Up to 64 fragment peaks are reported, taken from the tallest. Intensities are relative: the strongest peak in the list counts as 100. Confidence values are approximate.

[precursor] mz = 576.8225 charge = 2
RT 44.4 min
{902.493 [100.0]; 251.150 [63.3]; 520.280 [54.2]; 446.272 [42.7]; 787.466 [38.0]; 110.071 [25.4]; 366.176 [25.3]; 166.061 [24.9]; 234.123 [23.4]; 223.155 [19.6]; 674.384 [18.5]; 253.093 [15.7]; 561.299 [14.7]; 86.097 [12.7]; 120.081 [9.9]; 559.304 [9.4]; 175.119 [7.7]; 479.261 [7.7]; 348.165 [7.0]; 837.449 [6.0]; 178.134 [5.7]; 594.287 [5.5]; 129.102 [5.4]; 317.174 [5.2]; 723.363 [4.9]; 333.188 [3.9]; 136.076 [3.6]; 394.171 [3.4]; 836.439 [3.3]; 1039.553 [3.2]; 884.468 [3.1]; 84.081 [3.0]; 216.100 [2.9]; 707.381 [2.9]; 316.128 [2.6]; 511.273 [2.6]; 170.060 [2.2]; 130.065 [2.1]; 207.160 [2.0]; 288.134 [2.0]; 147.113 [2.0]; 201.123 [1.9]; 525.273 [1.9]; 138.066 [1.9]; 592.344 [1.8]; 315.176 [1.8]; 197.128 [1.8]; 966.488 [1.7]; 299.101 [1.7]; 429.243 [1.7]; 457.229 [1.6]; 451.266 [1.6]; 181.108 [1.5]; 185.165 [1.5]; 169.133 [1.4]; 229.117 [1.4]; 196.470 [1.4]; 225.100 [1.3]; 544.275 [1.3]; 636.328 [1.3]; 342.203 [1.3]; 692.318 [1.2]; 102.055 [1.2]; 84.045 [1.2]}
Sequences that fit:
1. LHDLLDLGTR | very high, 99%
Modified residues: none | Formula: C50H85N15O16 | Explained intensity: 75% | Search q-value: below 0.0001 | From protein: Sec39 domain-containing protein (SMACR_04042, A0A8S8ZZ44) | Species: Sordaria macrospora | Observed mass: 1151.630 Da | Order not shown by the fragments: G8-T9
Interpreted peaks:
y8: 902.493
b2: 251.150
y9(2+): 520.280
y4: 446.272
y7: 787.466
H immonium: 110.071
b3: 366.176
a2: 223.155
y6: 674.384
internal HD: 253.093
y5: 561.299
L/I immonium: 86.097
y1: 175.119
b4: 479.261
b3-H2O: 348.165
y3: 333.188
y9: 1039.553
y9-H2O(2+): 511.273
internal DL-CO: 201.123
b5: 592.344
y3-H2O: 315.176
y4-NH3: 429.243
internal DLLD: 457.229
a4: 451.266
internal DL: 229.117
internal HD-CO: 225.100
y5-NH3: 544.275
internal DLL: 342.203

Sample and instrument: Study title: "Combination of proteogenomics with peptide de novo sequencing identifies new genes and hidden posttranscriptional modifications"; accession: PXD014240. The biological source of the sample is Sordaria macrospora. Sample details: strain: R19027 (wild type); genotype: wild type; genome: PRJNA391581; material: mycelium; time: 7 days; medium: BMM liquid medium; method: trypsin digestion, pH 8. Proteins were proteolysed with trypsin.